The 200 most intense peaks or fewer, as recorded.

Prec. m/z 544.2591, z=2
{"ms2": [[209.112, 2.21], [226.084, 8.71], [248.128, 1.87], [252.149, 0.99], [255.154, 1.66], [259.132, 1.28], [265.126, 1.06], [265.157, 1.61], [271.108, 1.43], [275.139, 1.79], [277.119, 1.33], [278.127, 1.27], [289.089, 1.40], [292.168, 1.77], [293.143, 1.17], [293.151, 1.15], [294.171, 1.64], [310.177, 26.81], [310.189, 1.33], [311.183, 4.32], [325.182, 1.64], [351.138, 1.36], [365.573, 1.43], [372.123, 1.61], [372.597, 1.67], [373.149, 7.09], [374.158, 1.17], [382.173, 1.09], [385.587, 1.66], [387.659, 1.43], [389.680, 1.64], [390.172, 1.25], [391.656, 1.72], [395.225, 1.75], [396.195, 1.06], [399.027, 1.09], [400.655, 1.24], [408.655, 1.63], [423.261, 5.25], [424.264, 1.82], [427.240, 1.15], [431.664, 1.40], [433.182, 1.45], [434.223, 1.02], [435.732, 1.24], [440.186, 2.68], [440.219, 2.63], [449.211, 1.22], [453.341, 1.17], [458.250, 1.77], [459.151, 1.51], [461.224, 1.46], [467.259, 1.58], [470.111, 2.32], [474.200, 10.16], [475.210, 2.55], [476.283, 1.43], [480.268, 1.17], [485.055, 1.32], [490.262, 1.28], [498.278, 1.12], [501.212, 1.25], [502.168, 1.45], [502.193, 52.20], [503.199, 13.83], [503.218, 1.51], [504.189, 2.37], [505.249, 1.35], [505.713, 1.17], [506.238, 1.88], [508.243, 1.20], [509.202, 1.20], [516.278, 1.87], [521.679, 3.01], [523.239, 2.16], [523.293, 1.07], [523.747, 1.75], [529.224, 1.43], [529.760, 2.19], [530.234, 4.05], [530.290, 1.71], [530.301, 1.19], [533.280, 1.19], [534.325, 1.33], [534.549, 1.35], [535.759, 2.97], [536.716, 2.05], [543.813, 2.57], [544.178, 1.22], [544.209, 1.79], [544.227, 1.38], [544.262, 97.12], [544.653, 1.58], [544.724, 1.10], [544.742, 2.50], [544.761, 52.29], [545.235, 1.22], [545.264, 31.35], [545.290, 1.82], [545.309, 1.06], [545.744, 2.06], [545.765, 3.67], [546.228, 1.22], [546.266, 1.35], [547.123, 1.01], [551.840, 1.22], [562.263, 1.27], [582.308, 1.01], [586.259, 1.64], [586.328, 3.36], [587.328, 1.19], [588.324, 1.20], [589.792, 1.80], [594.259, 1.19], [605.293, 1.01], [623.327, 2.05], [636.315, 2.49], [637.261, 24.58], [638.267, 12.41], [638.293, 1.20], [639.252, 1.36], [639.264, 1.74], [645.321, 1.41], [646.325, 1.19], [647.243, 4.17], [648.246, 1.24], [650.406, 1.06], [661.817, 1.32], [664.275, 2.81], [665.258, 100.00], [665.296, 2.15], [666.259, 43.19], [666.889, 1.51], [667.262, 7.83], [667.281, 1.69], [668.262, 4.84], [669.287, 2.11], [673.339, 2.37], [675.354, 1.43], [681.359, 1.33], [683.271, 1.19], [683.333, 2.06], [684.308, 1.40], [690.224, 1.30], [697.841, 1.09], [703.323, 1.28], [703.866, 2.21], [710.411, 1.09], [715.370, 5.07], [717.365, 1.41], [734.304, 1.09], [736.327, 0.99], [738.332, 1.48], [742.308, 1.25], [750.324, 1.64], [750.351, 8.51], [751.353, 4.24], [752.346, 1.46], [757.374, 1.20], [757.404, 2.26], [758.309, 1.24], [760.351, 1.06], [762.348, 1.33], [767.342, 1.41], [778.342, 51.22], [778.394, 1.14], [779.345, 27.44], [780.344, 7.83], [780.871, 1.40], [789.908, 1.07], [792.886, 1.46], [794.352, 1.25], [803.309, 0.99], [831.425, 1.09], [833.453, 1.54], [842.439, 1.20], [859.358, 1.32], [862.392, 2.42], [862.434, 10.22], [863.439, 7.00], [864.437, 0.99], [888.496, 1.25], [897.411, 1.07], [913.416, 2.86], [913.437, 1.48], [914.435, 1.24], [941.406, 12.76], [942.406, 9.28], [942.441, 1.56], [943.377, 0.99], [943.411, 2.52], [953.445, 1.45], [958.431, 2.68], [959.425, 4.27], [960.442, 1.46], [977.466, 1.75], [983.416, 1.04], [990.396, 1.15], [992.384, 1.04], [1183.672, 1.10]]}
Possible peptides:
  QD[-18.0106]FEYIYK (75%)
Fragment matches:
mz,ion
310.177,y2
423.261,y3
586.328,y4
715.370,y5
862.434,y6
226.084,b2
373.149,b3
502.193,b4
665.258,b5
778.342,b6
941.406,b7
292.168,y2-H2O
293.151,y2-NH3
942.441,y7-NH3
647.243,b5-H2O
474.200,a4
637.261,a5
750.351,a6
913.416,a7
544.262,prec²⁺
277.119,int. FE
440.186,int. FEY
440.219,int. YIY
311.183,y2 M+1
424.264,y3 M+1
503.199,b4 M+1
587.328,y4 M+1
638.267,a5 M+1
648.246,b5-H2O M+1
666.259,b5 M+1
667.262,b5 M+2
668.262,b5 M+3
751.353,a6 M+1
779.345,b6 M+1
780.344,b6 M+2
863.439,y6 M+1
864.437,y6 M+2
942.406,b7 M+1
943.411,b7 M+2

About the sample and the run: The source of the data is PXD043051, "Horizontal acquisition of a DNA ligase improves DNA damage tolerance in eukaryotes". The origin of the sample is Adineta vaga. The enzyme used for digestion was trypsin. The data come from timsTOF Pro.